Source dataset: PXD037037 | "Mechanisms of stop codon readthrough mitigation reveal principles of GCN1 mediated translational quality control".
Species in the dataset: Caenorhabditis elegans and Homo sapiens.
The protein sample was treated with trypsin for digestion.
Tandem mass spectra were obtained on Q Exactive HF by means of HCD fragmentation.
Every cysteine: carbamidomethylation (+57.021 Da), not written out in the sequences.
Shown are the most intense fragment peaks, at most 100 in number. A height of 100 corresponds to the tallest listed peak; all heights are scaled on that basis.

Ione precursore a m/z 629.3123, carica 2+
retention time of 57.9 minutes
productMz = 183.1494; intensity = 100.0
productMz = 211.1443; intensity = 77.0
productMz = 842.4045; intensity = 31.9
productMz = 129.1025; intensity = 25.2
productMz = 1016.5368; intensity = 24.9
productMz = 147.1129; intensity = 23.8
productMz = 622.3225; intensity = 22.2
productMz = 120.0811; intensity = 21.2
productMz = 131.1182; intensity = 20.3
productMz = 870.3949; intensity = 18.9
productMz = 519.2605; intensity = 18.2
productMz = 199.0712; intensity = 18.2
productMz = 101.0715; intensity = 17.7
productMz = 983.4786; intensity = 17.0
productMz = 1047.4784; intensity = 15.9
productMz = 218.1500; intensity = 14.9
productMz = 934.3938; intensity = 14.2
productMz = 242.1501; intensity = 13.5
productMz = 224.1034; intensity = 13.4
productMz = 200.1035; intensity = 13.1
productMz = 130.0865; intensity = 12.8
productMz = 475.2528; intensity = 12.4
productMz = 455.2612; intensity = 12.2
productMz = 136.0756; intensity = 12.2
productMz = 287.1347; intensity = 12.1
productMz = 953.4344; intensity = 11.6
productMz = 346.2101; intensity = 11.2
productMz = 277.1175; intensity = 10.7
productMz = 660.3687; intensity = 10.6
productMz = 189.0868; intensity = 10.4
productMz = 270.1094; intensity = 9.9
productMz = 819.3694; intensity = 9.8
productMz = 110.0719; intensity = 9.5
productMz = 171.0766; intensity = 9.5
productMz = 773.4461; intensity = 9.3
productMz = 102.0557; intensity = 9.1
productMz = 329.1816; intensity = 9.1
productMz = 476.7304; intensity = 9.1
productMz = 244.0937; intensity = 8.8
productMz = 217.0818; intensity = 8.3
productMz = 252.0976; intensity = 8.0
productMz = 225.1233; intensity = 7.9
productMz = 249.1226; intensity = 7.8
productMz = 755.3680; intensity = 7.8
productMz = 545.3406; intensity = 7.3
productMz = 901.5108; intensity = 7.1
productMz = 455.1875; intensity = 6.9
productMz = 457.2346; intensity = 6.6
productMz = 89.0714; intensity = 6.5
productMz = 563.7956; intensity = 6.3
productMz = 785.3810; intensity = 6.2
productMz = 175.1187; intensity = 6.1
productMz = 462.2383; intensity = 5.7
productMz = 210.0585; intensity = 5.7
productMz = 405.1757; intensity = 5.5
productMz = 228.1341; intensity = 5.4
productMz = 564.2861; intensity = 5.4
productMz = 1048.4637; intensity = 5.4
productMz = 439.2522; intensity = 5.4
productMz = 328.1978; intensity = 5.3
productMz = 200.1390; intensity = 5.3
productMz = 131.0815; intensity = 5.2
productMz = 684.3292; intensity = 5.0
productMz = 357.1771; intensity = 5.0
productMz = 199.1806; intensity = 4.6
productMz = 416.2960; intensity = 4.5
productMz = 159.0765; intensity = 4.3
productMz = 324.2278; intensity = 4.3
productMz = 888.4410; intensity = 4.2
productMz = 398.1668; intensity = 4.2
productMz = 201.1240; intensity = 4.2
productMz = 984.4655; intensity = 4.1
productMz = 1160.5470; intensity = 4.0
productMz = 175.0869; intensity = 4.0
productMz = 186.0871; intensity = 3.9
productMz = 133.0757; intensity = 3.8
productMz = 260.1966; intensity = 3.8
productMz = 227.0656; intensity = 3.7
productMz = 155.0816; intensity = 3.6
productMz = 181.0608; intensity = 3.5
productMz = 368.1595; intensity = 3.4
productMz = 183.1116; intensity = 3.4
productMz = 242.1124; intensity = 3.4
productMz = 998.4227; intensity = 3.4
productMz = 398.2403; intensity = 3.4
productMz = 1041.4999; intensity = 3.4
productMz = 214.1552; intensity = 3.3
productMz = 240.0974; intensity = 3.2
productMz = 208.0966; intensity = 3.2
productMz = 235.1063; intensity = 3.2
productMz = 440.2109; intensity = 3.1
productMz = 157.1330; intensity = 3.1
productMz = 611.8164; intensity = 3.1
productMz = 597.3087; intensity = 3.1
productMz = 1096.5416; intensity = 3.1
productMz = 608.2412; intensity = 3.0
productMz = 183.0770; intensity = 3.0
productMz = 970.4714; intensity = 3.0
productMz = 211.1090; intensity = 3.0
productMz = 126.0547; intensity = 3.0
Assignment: PLIDANDGPM(+15.99)AK, medium / PLIDANDGP(+15.99)MAK, very low
Organism: Caenorhabditis elegans
Observed mass: 1256.610 Da
Marked peaks for the leading candidate:
| m/z | ion |
|---|---|
| 147.1129 | y1 |
| 218.1500 | y2 |
| 462.2383 | y4 |
| 519.2605 | y5 |
| 819.3694 | y8 |
| 934.3938 | y9 |
| 1047.4784 | y10 |
| 211.1443 | b2 |
| 324.2278 | b3 |
| 439.2522 | b4 |
| 129.1025 | y1-H2O |
| 130.0865 | y1-NH3 |
| 200.1390 | y2-H2O |
| 201.1240 | y2-NH3 |
| 398.2403 | y4-CH4SO |
| 455.2612 | y5-CH4SO |
| 684.3292 | y7-CH4SO |
| 755.3680 | y8-CH4SO |
| 870.3949 | y9-CH4SO |
| 983.4786 | y10-CH4SO |
| 183.1494 | a2 |
| 597.3087 | p-CH4SO²⁺ |
| 270.1094 | int DGP |